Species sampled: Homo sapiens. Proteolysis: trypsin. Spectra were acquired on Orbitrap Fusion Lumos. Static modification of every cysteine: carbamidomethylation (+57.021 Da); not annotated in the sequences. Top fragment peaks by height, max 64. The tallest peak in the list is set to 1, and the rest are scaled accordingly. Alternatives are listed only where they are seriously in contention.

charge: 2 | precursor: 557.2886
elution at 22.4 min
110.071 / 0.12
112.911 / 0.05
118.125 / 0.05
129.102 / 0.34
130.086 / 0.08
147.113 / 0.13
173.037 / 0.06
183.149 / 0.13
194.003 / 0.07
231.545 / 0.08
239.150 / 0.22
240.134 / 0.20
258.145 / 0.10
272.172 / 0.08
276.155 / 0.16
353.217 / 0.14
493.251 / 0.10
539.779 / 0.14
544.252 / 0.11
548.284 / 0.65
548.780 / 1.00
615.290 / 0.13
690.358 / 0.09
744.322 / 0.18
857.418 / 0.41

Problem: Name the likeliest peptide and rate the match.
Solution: QKLEAHMEK - very strong, 99%

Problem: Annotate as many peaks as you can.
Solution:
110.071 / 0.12 [imm(H)]
112.911 / 0.05 [unassigned]
118.125 / 0.05 [unassigned]
129.102 / 0.34 [y1-H2O]
130.086 / 0.08 [y1-NH3]
147.113 / 0.13 [y1]
173.037 / 0.06 [unassigned]
183.149 / 0.13 [unassigned]
194.003 / 0.07 [unassigned]
231.545 / 0.08 [unassigned]
239.150 / 0.22 [b2-H2O]
240.134 / 0.20 [b2-NH3]
258.145 / 0.10 [y2-H2O]
272.172 / 0.08 [unassigned]
276.155 / 0.16 [y2]
353.217 / 0.14 [b3-NH3]
493.251 / 0.10 [y8^2]
539.779 / 0.14 [unassigned]
544.252 / 0.11 [y4]
548.284 / 0.65 [precursor-H2O^2]
548.780 / 1.00 [precursor-NH3^2]
615.290 / 0.13 [y5]
690.358 / 0.09 [b6-NH3]
744.322 / 0.18 [y6]
857.418 / 0.41 [y7]

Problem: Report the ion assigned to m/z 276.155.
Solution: m/z 276.155 represents y2, namely the last 2 residues (EK), charge 1+.

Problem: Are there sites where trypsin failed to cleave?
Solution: n = 1; after K2.